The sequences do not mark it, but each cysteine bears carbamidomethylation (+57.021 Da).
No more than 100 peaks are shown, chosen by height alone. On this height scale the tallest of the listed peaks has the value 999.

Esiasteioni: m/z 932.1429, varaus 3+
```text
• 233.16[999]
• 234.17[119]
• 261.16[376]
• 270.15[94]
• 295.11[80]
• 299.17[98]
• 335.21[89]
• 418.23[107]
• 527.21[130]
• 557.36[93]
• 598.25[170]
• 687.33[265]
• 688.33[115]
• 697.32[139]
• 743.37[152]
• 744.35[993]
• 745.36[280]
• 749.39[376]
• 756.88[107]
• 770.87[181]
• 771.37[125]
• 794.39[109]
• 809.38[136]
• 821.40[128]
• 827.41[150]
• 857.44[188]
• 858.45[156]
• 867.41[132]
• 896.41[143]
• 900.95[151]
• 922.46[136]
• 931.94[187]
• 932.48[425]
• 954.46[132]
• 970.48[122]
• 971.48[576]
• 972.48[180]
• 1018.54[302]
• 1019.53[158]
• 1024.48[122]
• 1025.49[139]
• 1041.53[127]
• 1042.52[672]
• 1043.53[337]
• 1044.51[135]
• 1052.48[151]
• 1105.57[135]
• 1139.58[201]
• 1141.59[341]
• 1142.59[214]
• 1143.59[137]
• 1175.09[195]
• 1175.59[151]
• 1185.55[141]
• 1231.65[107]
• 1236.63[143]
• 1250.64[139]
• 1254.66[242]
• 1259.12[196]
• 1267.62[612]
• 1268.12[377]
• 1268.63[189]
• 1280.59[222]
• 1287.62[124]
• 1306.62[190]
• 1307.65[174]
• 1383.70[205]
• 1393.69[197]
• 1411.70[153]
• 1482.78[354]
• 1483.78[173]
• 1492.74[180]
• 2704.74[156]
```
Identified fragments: 418.23: y4, 687.33: y7, 744.35: y8, 857.44: y9, 971.48: y10, 1042.52: y11, 1141.59: y12, 1254.66: y13, 1383.70: y14, 1482.78: y15, 1139.58: y23++, 1175.09: y24++, 1267.62: y26++, 261.16: b2, 1411.70: b14, 770.87: b15++, 827.41: b16++, 954.46: y10-NH3, 1025.49: y11-NH3, 1259.12: y26-NH3++, 1393.69: b14-H2O, 233.16: a2, 299.17: int(IGQ), 234.17: a2 isotope, 688.33: y7 isotope, 745.36: y8 isotope, 771.37: b15++ isotope, 858.45: y9 isotope, 972.48: y10 isotope, 1043.53: y11 isotope, 1142.59: y12 isotope, 1143.59: y12 2nd isotope, 1175.59: y24++ isotope, 1268.12: y26++ isotope, 1268.63: y26++ 2nd isotope, 1483.78: y15 isotope
Proposed sequence: FIGQASQTADGHVVELVANIGGPDEAAK
Chance of being right: 0.90
Monoisotopic mass: 2793.3933 Da; Mass error: +4.8 ppm; Share of listed intensity explained: 64%; Bonds covered: 13 of 27; Protein match: Phosphoenolpyruvate-protein phosphotransferase (ptsP, B0MJA7); Taxon: Anaerostipes caccae; Observed mass: 2793.407 Da

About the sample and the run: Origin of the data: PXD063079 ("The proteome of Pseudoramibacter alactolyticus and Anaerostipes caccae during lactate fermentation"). Organisms in this study: Anaerostipes caccae and Pseudoramibacter alactolyticus. Peptides were produced with trypsin as the protease. The fragmentation method was HCD, and the measurements were made on Q Exactive.